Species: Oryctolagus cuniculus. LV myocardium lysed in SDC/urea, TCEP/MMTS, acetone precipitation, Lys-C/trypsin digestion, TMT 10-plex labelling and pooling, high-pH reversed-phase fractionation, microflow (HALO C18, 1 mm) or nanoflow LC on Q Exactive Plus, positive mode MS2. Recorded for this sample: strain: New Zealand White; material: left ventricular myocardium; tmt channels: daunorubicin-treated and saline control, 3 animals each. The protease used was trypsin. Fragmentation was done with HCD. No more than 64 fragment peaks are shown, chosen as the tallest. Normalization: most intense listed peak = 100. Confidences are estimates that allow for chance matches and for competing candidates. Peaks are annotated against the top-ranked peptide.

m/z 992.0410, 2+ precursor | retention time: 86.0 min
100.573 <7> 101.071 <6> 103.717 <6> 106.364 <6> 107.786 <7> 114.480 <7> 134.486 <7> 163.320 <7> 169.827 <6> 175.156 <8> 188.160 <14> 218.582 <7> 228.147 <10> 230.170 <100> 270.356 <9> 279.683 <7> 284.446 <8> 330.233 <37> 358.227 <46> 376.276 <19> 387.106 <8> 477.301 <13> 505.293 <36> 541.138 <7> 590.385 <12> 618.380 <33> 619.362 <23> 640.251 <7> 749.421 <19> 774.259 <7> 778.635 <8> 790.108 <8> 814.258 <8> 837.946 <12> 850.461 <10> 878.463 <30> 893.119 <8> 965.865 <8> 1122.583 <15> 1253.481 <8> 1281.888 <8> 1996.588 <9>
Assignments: imm Q at 101.07; tag ion at 230.17; a1 at 330.23; b1 at 358.23; y1 at 376.28; a2 at 477.30; b2 at 505.29; a3 at 590.39; b3 at 618.38; y3 at 619.36; b4 at 749.42; b5 at 878.46; b7 at 1122.58
Rank 1: (tmt)-QFLMEIMEINEK(tmt)
Estimated probability: 0.99
Mass error: +2.6 ppm
Backbone bonds with an ion: 8 of 11
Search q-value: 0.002
Organism: Oryctolagus cuniculus
Neutral mass: 1982.067 Da